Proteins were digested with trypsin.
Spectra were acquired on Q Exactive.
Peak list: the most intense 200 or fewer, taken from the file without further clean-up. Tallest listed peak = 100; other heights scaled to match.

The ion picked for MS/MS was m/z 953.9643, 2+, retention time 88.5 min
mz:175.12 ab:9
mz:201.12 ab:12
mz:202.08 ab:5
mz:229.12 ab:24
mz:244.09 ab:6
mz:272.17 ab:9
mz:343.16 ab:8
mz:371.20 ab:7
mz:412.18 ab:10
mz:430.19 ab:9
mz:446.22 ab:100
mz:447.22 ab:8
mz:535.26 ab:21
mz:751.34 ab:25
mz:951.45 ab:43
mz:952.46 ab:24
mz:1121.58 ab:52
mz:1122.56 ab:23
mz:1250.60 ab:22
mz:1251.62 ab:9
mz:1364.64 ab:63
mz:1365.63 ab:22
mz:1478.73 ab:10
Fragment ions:
y3-H2O: 446.22
y12: 1364.64
y8: 951.45
y6: 751.34
b2: 229.12
y8 iso1: 952.46
y12 iso1: 1365.63
y11: 1250.60
y4: 535.26
a2: 201.12
b4-H2O: 412.18
y1: 175.12
b4: 430.19
b3: 343.16
y3-H2O iso1: 447.22
int EN: 244.09
int NS: 202.08
Candidates:
1. VENSLNEGLSLSEAW[Oxidation]SR	fair
Precursor neutral mass: 1905.914 Da